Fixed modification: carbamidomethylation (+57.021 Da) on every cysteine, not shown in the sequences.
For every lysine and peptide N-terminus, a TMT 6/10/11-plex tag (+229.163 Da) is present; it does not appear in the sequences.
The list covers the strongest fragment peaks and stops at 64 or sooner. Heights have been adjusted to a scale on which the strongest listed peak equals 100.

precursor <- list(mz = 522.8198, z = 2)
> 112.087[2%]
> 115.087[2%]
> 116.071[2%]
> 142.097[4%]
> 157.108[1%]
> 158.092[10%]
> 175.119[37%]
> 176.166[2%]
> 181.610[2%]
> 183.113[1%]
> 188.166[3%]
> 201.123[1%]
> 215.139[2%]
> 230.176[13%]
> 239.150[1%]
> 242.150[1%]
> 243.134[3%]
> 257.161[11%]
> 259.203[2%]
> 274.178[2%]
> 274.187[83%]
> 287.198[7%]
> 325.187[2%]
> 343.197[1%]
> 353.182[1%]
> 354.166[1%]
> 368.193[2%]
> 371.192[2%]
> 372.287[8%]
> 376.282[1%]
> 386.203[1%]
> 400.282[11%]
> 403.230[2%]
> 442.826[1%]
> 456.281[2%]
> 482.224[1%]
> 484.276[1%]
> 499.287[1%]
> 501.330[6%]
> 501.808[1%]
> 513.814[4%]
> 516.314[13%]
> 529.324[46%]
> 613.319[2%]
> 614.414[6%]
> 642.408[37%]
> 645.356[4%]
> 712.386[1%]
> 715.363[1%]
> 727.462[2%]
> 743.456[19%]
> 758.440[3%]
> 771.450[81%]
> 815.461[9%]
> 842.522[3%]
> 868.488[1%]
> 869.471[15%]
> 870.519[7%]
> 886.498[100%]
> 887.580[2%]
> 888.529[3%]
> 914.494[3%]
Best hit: GIELEVR - firm, 99%
Mods: only the fixed ones
Mass error: +6.9 ppm
Bonds covered: 6 of 6
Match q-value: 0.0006
Organism: Escherichia coli
Interpreted peaks: y(1) (175.119), y(2) (274.187), y(3) (403.230), y(4) (516.314), y(5) (645.356), y(6) (758.440), b(4) (642.408), b(5) (771.450), b(6) (870.519), y(1)-H2O (157.108), y(1)-NH3 (158.092), y(2)-NH3 (257.161), y(3)-NH3 (386.203), y(4)-NH3 (499.287), a(6) (842.522), parent-H2O 2+ (513.814), internal IE-CO (215.139), internal IE (243.134), imm R-NH3 (112.087)

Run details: Sampled organism(s): Escherichia coli. Protein cleavage by trypsin. The measurements used Orbitrap Fusion as the mass spectrometer and HCD for fragmentation.